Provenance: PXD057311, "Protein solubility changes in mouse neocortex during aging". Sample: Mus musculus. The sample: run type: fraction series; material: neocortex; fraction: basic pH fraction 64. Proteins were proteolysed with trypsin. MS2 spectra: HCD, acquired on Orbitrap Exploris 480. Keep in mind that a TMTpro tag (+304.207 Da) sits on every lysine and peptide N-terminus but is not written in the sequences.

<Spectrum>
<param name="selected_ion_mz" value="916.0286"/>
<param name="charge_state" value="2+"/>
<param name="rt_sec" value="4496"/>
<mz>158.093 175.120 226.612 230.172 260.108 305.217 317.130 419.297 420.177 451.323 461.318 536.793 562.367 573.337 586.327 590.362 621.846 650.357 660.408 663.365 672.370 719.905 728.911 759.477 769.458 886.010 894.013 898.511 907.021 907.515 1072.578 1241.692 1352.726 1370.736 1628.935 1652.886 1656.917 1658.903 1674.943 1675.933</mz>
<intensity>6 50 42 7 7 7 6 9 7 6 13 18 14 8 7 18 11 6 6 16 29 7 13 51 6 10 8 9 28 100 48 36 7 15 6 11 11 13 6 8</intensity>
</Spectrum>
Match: REPVGNDVATILSR (prob. 0.99)
Formula: C72[13C]7H136N22[15N]2O25
Calculated monoisotopic mass: 1830.0284 Da
Mass error: +7.8 ppm
Bond coverage: 8 of 13
Protein's organism: Mus musculus
Order not fixed by the main ion series: P3-D7, L12-S13
Fragment ions:
158.09: y1-NH3
175.12: y1
305.22: tag ion
461.32: b1
536.79: b7++
562.37: a2
573.34: b2-NH3
586.33: b8++
590.36: b2
621.85: b9++
660.41: y6
663.37: b10-H2O++
672.37: b10++
719.91: b11-H2O++
728.91: b11++
759.48: y7
769.46: b4-NH3
907.02: precursor-H2O++
907.52: precursor-NH3++
1072.58: b7
1241.69: y12
1352.73: y13-H2O
1370.74: y13